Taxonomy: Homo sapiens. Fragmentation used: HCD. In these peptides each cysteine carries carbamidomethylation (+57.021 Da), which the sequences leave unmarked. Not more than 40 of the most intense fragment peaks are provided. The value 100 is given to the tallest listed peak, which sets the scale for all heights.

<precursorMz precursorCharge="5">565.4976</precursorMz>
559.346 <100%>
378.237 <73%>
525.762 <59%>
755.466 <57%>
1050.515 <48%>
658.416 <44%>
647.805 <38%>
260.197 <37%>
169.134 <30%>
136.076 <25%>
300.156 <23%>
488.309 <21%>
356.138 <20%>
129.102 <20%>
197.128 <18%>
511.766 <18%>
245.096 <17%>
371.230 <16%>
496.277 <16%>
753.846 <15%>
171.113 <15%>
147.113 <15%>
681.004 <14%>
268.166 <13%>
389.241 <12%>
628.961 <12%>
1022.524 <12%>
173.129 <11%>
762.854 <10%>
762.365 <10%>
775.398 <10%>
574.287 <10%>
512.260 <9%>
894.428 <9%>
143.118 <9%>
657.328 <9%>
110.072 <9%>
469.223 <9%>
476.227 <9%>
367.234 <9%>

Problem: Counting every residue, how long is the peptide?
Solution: 26 residues in total.

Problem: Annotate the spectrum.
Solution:
ion	m/z
imm(H)	110.072
y1-H2O	129.102
imm(Y)	136.076
int LG-CO	143.118
y1	147.113
int VP-CO	169.134
int LG	171.113
int VP	197.128
int PM[+15.9949]	245.096
y2	260.197
int APV	268.166
int AVE	300.156
b3	356.138
int PVAV	367.234
y3-H2O	371.230
y7^2+	378.237
y3	389.241
b4	469.223
b9^2+	476.227
y4	488.309
int PVAVE	496.277
b10^2+	525.762
y5	559.346
b11^2+	574.287
b17^3+	628.961
b12^2+	647.805
y6	658.416
b14^2+	753.846
y7	755.466
b7-NH3	762.365
b8	894.428
a10	1022.524
b10	1050.515

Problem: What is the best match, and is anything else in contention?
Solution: MSHLGRPDGVPM[+15.9949]PDKYSLAPVAVELK
ID confidence: very high, 99%
Other possibilities: none

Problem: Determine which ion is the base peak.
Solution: It is y5 at m/z 559.346: the last 5 residues (AVELK), charge 1+.

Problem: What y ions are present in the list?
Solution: y1, y2, y3, y4, y5, y6 and y7.